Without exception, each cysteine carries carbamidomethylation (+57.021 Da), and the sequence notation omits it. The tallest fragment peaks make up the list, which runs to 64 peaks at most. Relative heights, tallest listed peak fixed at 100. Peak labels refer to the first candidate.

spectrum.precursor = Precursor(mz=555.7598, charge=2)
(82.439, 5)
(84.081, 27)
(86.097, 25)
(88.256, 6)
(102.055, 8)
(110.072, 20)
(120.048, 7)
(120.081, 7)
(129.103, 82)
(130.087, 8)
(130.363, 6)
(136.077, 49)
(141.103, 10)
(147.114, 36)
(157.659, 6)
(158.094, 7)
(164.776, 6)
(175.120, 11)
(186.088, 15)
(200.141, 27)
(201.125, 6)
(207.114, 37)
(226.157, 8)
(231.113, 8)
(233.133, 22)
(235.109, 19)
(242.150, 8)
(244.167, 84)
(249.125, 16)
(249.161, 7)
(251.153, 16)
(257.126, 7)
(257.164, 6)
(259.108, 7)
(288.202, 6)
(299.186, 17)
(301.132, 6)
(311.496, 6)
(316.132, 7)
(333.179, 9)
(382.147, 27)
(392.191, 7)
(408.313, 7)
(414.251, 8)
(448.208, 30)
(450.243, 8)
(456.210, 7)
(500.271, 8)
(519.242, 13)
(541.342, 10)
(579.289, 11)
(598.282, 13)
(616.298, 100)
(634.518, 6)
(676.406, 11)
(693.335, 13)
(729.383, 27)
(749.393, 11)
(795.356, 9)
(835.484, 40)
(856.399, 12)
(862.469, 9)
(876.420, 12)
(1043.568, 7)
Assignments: 147.114: y1 +K | 333.179: y3 +GE | 448.208: y4 +D | 519.242: y5 +A | 616.298: y6 +P | 729.383: y7 +I | 876.420: y8 +M(+15.99) | 235.109: b2 +AY | 382.147: b3 +M(+15.99) | 129.103: y1-H2O | 130.087: y1-NH3 | 598.282: y6-H2O | 207.114: a2 | 84.081: Imm-K-NH3 | 86.097: Imm-L/I | 102.055: Imm-E | 136.077: Imm-Y
Shortlist:
- AYM(+15.99)IPADGEK	99%
Molecular formula: C48H75N11O17S
Calculated mass: 1109.5063 Da
Error: -1.1 ppm
Share of listed intensity explained: 48%
Observed mass: 1109.505 Da
Order not fixed by the main ion series: A1-Y2, G8-E9
Probable second peptide in the scan: ANAYNFQER [z=2] - 175.120: y1 | 186.088: b2 | 257.126: b3 | 579.289: y4 | 693.335: y5 | 856.399: y6

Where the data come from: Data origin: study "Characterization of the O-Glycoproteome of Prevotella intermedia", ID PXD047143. The sample under study is from Prevotella intermedia ATCC 25611 = DSM 20706. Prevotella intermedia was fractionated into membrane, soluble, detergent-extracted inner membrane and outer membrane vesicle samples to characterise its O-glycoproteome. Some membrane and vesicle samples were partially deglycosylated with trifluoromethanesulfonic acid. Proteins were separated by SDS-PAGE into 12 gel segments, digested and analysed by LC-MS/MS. Sample conditions: strain: ATCC 25611. The protease here was trypsin. The instrument used was Orbitrap Fusion Lumos.